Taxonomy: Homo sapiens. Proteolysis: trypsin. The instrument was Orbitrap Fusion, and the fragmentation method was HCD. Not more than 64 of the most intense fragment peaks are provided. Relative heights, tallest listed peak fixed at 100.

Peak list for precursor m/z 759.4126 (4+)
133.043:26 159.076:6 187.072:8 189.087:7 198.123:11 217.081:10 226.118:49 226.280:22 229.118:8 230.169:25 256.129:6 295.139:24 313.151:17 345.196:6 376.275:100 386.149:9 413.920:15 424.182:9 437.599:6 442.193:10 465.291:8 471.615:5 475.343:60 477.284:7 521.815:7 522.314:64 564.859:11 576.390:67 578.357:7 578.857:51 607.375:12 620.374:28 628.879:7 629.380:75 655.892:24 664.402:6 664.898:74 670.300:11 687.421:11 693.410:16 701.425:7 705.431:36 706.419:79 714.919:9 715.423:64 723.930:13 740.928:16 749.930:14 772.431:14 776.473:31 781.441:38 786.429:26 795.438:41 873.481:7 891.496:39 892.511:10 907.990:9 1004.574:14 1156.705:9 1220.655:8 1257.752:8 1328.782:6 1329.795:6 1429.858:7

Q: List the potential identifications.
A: (tmt)-DK(tmt)GGINLTATC(cam)PQSELDAETVK(tmt) - 0.99

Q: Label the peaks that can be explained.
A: 133.043 (imm. C(cam)) | 159.076 (internal DA-CO) | 187.072 (internal DA) | 189.087 (internal SE-CO) | 198.123 (internal PQ-CO) | 217.081 (internal SE) | 226.118 (internal PQ) | 229.118 (internal LD) | 230.169 (whole tag) | 295.139 (internal PQS-H2O) | 313.151 (internal PQS) | 345.196 (b1) | 376.275 (y1) | 386.149 (internal C(cam)PQ) | 442.193 (internal PQSE) | 465.291 (b5²⁺) | 475.343 (y2) | 522.314 (b6²⁺) | 576.390 (y3) | 578.857 (b7²⁺) | 620.374 (b8-H2O²⁺) | 629.380 (b8²⁺) | 655.892 (b9-H2O²⁺) | 664.898 (b9²⁺) | 670.300 (internal PQSELD) | 687.421 (y4-H2O) | 705.431 (y4) | 706.419 (b10-H2O²⁺) | 715.423 (b10²⁺) | 776.473 (y5) | 786.429 (b11-H2O²⁺) | 795.438 (b11²⁺) | 873.481 (y6-H2O) | 891.496 (y6) | 907.990 (b13²⁺) | 1004.574 (y7) | 1156.705 (b7) | 1220.655 (y9) | 1257.752 (b8) | 1328.782 (b9) | 1329.795 (b9 13C)

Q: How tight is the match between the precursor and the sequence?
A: With a calculated m/z of 759.4138, the error comes to -1.6 ppm.

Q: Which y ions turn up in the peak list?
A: y1, y2, y3, y4, y5, y6, y7 and y9.

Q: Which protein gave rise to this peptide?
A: Developmentally-regulated GTP-binding protein 1 (DRG1, Q9Y295), residues 185 to 206.

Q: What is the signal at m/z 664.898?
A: Ion: b9²⁺. m/z: 664.898. Corresponds to the first 9 residues (DKGGINLTA), charge 2+.